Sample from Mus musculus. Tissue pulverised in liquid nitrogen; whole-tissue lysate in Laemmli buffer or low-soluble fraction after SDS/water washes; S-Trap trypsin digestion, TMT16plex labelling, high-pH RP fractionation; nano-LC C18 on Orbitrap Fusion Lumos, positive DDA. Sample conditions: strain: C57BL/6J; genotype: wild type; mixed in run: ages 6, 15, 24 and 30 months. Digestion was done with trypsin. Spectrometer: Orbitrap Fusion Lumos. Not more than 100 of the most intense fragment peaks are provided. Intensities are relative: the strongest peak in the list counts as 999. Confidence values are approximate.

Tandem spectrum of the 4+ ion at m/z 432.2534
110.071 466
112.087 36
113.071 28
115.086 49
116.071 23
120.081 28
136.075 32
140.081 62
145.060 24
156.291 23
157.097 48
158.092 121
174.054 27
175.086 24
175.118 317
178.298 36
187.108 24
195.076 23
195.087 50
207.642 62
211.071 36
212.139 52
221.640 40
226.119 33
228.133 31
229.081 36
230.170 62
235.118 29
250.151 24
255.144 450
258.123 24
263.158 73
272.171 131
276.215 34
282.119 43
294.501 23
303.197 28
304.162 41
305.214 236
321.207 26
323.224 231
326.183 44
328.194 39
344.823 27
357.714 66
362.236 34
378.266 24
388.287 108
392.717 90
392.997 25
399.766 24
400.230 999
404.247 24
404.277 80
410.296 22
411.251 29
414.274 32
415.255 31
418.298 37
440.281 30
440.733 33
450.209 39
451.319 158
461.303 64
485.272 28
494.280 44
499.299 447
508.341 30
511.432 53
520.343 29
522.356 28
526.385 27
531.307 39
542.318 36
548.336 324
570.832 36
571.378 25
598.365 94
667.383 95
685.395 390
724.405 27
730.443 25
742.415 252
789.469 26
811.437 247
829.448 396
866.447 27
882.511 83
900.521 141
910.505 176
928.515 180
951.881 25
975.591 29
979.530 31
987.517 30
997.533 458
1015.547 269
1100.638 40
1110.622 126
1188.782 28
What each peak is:
| m/z | ion |
|---|---|
| 110.071 | immonium H |
| 112.087 | immonium R-NH3 |
| 145.060 | int(GS) |
| 157.097 | int(VG) |
| 158.092 | y1-NH3 |
| 175.118 | y1 |
| 187.108 | int(SV) |
| 195.087 | int(HG) |
| 226.119 | int(GAP) |
| 228.133 | int(VGA) |
| 250.151 | y5(2+) |
| 255.144 | y2-NH3 |
| 272.171 | y2 |
| 282.119 | int(HGS) |
| 305.214 | intact tag |
| 326.183 | y3-NH3 |
| 400.230 | y4 |
| 499.299 | y5 |
| 520.343 | a2 |
| 531.307 | b2-NH3 |
| 548.336 | b2 |
| 598.365 | y6 |
| 667.383 | b3-H2O |
| 685.395 | b3 |
| 724.405 | b4-H2O |
| 742.415 | b4 |
| 811.437 | b5-H2O |
| 829.448 | b5 |
| 900.521 | a6 |
| 910.505 | b6-H2O |
| 928.515 | b6 |
| 997.533 | b7-H2O |
| 1015.547 | b7 |
| 1110.622 | b8-H2O |
Best match: DK[TMTpro]HGSVSIVVGAPR
Assignment confidence: very strong
Also possible: n/a
Modifications: a TMTpro tag on K2
Error: -0.8 ppm
Matched intensity: 71%
Cleavages seen: 11 of 13
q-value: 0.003
Neutral mass: 1724.984 Da
Residues whose order the peaks leave open: D1-K2, G11-A12